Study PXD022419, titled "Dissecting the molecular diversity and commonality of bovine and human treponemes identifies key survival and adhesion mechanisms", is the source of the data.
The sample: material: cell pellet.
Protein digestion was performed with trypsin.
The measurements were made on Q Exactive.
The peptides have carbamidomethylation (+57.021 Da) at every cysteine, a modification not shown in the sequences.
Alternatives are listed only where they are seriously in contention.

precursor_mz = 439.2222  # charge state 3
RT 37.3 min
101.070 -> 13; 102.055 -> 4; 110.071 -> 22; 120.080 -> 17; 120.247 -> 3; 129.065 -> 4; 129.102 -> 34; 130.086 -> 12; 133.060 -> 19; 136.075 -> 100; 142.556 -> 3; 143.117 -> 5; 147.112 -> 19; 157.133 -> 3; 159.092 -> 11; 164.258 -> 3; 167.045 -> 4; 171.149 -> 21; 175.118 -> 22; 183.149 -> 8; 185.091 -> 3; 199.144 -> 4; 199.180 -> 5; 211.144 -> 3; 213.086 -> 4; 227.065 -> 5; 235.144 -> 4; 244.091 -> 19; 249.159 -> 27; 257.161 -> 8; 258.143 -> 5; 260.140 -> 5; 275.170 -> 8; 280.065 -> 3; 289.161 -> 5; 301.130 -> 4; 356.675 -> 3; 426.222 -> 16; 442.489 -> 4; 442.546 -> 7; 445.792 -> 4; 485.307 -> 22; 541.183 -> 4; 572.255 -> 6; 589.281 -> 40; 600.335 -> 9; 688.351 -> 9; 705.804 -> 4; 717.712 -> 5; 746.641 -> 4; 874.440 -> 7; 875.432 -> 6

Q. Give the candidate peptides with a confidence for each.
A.
  VVDQWVYHNR (99%)

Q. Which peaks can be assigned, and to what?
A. y1 175.118, y2 289.161, y3 426.222, y4 589.281, y5 688.351, b2 199.144, y4-NH3 572.255, a2 171.149, int. DQ 244.091, int. YH 301.130, Imm-Q 101.070, Imm-H 110.071, Imm-Y 136.075, Imm-W 159.092

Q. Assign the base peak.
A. Ion Imm-Y is the peak at m/z 136.075: the immonium ion of tyrosine.

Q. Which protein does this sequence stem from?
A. CoA-substrate-specific enzyme activase (HMPREF9195_02258, A0AA87NP30, Treponema medium), residues 994 to 1003.